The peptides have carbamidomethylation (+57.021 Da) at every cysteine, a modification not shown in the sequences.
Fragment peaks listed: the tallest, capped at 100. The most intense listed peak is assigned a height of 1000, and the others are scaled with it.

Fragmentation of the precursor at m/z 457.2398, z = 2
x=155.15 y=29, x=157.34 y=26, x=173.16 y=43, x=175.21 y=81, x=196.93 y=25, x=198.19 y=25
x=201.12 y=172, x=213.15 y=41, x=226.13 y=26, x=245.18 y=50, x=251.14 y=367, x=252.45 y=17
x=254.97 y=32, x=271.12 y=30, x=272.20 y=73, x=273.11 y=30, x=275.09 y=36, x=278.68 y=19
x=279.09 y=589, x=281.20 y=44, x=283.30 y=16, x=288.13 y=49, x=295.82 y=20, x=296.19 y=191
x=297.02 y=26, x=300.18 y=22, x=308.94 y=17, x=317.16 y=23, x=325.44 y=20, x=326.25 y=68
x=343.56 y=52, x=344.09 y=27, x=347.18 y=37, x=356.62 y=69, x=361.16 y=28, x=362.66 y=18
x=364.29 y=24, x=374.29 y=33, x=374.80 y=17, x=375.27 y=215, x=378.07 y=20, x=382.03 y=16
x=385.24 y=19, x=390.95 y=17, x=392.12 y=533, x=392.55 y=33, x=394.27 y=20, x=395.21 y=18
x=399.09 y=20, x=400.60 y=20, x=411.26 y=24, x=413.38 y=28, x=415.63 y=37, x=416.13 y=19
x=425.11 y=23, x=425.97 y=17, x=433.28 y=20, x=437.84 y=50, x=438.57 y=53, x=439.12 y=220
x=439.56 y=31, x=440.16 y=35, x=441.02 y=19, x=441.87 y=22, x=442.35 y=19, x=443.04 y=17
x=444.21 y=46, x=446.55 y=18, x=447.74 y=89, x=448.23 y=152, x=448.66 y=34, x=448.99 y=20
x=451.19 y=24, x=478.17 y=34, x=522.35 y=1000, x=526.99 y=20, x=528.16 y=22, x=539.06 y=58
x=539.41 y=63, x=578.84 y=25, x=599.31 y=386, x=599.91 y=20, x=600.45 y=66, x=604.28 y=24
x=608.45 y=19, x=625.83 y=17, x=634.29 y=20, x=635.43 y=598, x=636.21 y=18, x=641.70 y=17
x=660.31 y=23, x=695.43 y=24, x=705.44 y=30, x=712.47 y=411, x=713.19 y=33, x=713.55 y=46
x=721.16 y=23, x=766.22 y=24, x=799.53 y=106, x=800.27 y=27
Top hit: DYIFSLR - fairly confident
Monoisotopic mass: 912.4705 Da
Precursor mass error: -6.0 ppm
Matched intensity: 47%
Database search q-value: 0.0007
What each peak is: 175.21 [y1] | 251.14 [a2] | 279.09 [b2] | 364.29 [a3] | 374.29 [b3-H2O] | 375.27 [y3] | 392.12 [b3] | 448.23 [p-H2O²⁺] | 522.35 [y4] | 635.43 [y5]

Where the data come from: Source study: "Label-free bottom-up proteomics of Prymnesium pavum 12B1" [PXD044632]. Organism: Prymnesium parvum. Recorded for this sample: strain: 12B1; material: lyophilized cell pellet; extract: tryptic peptides (urea/SDS lysate). Proteins were subjected to digestion with trypsin. Spectra were recorded on Orbitrap Fusion using CID fragmentation. The fragment scans are low resolution (about ±0.5 m/z).